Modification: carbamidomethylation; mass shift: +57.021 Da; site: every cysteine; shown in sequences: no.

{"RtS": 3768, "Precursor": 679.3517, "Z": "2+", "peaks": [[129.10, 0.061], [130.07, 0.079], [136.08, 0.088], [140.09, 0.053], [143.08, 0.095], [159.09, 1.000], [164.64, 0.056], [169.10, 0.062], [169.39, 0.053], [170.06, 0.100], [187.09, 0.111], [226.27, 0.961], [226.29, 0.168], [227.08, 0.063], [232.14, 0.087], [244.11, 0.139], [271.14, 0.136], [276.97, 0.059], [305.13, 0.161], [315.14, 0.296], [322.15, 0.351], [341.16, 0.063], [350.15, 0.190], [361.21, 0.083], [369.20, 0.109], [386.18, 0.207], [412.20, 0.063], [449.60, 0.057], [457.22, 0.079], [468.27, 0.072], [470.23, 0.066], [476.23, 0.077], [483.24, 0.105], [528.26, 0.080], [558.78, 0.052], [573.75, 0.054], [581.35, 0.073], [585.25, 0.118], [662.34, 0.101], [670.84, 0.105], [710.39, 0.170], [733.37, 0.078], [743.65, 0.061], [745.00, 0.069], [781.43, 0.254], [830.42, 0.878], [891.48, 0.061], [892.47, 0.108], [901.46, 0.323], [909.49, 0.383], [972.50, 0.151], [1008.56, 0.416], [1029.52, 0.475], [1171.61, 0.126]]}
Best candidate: WYVQAELVHGR
Assignment confidence: firm, 99%
Mods: none
Molecular formula: C63H92N18O16
Theoretical neutral mass: 1356.6939 Da
Precursor error: -3.7 ppm
Matched intensity: 38%
Cleavages seen: 9 of 10
Observed mass: 1356.689 Da
Peak annotations:
  136.08 Y immonium
  159.09 W immonium
  232.14 y2
  322.15 a2
  350.15 b2
  369.20 y3
  468.27 y4
  581.35 y5
  670.84 prec-NH3^2
  710.39 y6
  781.43 y7
  891.48 y8-H2O
  892.47 y8-NH3
  909.49 y8
  1008.56 y9
  1171.61 y10

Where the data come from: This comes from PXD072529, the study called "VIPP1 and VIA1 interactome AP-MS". The study covers Synechocystis sp. PCC 6803 and Chlamydomonas reinhardtii. Sample details: extract: co-immunoprecipitation eluate, in-gel trypsin digest. Digestion was done with trypsin. Fragmentation type: HCD.